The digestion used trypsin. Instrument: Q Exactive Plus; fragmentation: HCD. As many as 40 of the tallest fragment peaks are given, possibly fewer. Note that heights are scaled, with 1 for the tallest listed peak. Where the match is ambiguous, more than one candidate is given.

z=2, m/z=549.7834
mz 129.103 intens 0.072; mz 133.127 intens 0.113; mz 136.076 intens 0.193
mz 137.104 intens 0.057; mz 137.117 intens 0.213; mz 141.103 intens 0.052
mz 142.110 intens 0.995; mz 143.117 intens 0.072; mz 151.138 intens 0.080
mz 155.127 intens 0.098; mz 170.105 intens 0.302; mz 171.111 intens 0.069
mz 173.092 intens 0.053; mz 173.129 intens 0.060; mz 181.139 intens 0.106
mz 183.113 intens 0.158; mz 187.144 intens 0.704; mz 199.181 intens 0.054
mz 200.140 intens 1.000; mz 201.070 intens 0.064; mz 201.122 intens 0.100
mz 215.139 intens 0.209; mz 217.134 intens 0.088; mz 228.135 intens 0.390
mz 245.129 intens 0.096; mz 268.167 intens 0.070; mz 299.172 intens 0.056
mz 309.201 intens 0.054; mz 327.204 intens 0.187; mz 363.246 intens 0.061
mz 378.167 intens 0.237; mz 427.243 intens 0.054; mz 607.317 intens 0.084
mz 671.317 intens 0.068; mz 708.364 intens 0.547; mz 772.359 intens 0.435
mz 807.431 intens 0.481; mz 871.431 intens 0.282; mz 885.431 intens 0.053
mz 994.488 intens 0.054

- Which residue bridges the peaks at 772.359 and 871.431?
  The residue mass of valine (V) is 99.068, which matches the gap of 99.072.

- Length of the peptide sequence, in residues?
  9 amino acid residues.

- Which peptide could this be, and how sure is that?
  1) NLVTEDVM[+15.9949]R[+6.0201] | almost certain

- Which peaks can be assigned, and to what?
  200.140 -> a2, 708.364 -> y6-64, 807.431 -> y7-64, 772.359 -> y6, 228.135 -> b2, 871.431 -> y7, 378.167 -> y6-17^2, 327.204 -> b3, 181.139 -> y1, 607.317 -> y5-64, 671.317 -> y5, 363.246 -> y3-64, 427.243 -> y3

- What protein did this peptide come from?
  Glucose-6-phosphate isomerase (GPI, P06744), residues 58 to 66.

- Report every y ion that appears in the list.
  y1, y3, y5, y6 and y7.

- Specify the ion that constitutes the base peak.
  mz=200.140; ion=a2; description=the first 2 residues (NL), charge 1+, minus CO

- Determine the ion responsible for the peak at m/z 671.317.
  m/z 671.317 corresponds to y5, i.e. the last 5 residues (EDVMR), charge 1+.